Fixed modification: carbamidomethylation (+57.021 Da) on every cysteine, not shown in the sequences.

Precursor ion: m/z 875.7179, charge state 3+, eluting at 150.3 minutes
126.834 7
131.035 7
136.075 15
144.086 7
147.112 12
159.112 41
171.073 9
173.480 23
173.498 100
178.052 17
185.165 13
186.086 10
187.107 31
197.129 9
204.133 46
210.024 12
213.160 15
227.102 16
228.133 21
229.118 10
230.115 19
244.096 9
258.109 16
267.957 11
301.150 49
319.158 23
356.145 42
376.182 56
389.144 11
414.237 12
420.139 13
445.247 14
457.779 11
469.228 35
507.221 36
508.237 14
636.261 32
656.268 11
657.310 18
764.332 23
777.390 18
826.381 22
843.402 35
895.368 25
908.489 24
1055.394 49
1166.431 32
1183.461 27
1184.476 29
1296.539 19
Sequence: SVNLDQWTQEQIQCMQEMGN[Deamidated]GK
Assignment confidence: 99%
Competing matches: none found
Mods: deamidation on N20
Elemental formula: C107H169N31O40S3
Share of listed intensity explained: 58%
Bonds covered: 16 of 21
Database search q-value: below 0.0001
Order not shown by the fragments: S1-V2, D5-Q6, T8-Q11
Interpreted peaks:
147.112: y1 +K
204.133: y2 +G
319.158: y3 +N[Deamidated]
376.182: y4 +G
507.221: y5 +M
636.261: y6 +E
764.332: y7 +Q
895.368: y8 +M
1055.394: y9 +C
1183.461: y10 +Q
1296.539: y11 +I
187.107: b2 +SV
301.150: b3 +N
414.237: b4 +L
657.310: b6 +DQ
843.402: b7 +W
1166.431: y10-17
826.381: b7-17
159.112: a2
228.133: internal NL
229.118: internal LD
230.115: internal TQ
258.109: internal QE
420.139: internal QCM

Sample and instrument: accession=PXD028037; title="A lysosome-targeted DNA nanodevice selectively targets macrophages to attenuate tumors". Sample source (organism): Mus musculus. Protease for the digest: trypsin. Spectra were recorded on Orbitrap Fusion Lumos using HCD fragmentation.